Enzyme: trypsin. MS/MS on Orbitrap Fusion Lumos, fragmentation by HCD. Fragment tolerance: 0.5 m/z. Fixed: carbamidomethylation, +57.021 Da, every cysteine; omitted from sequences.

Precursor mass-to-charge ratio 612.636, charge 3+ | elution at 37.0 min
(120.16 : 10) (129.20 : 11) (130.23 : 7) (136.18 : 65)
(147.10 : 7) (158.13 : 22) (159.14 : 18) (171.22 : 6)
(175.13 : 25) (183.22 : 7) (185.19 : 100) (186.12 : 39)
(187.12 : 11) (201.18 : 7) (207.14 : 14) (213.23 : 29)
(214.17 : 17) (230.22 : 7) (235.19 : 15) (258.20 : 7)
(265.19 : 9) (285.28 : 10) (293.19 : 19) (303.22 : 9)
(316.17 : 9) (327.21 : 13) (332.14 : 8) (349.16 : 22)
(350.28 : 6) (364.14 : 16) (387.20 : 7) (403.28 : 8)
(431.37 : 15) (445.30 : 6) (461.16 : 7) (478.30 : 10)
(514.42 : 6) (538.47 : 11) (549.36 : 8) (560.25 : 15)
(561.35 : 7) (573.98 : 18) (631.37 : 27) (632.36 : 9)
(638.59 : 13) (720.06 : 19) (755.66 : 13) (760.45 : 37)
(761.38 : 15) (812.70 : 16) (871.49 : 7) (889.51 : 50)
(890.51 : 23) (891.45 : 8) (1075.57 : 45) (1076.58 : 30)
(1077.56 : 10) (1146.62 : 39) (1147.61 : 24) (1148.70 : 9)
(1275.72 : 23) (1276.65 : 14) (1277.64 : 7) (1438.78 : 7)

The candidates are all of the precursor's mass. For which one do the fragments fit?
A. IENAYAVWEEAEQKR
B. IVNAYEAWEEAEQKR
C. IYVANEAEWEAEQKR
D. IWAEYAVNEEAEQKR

B = IVNAYEAWEEAEQKR.

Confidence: 99%
Peak annotations: y1 = 175.13, y2 = 303.22, y3 = 431.37, y4 = 560.25, y5 = 631.37, y5^2 = 316.17, y6 = 760.45, y7 = 889.51, y7^2 = 445.30, y8 = 1075.57, y8^2 = 538.47, y9 = 1146.62, y9^2 = 573.98, y10 = 1275.72, y10^2 = 638.59, y11 = 1438.78, y11^2 = 720.06, y12^2 = 755.66, y13^2 = 812.70, b2 = 213.23, b3 = 327.21, y1-17 = 158.13, y2-18 = 285.28, y7-18 = 871.49, a2 = 185.19, immonium Y = 136.18, immonium W = 159.14, y5 isotope = 632.36, y7 isotope = 890.51, y9 isotope = 1147.61